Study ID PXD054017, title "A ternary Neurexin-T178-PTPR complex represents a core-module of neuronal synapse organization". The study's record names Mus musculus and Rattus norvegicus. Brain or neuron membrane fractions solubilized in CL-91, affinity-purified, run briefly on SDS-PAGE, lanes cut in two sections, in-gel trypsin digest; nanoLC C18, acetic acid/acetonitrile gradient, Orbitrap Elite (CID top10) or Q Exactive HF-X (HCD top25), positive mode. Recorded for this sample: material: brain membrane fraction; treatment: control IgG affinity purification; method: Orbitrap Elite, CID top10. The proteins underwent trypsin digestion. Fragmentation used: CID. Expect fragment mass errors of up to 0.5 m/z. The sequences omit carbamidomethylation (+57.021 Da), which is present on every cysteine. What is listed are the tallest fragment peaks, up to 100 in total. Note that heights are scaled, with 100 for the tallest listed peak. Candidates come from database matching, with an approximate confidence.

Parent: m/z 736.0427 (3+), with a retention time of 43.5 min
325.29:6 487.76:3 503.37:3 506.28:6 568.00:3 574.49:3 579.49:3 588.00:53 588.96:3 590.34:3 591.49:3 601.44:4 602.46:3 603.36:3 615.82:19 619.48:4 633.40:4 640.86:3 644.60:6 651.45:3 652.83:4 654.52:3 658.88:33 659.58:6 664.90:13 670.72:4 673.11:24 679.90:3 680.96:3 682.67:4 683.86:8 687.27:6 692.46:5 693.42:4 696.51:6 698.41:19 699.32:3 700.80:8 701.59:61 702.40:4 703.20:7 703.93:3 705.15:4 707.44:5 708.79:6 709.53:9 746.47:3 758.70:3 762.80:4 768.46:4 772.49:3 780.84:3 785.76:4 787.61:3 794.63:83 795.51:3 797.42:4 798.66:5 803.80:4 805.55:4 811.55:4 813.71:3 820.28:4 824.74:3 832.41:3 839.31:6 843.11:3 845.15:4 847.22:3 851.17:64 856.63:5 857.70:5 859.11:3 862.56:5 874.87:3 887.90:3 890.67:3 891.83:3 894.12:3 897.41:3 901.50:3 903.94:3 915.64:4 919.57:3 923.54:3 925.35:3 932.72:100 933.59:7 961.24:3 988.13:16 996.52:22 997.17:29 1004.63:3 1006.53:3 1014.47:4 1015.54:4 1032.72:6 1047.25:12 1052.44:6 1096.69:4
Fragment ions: b4 at 506.28, y10^2 at 588.00, y18-H2O^3 at 658.88, y18^3 at 664.90, y12^2 at 673.11, y19^3 at 698.41, y13^2 at 701.59, y15^2 at 794.63, y7 at 820.28, y16^2 at 851.17, y17^2 at 932.72, y18^2 at 996.52, y19^2 at 1047.25
Peptide: ITQYLDAGGIPRTAQSEETR
Certainty: 98%
Molecular formula: C93H152N28O34
Monoisotopic mass: 2205.1026 Da
Mass error: +1.7 ppm
Matched intensity: 56%
Bond coverage: 9 of 19
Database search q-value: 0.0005
Stretches of unproven order: D6-A7, G9-I10, P11-T13, A14-R20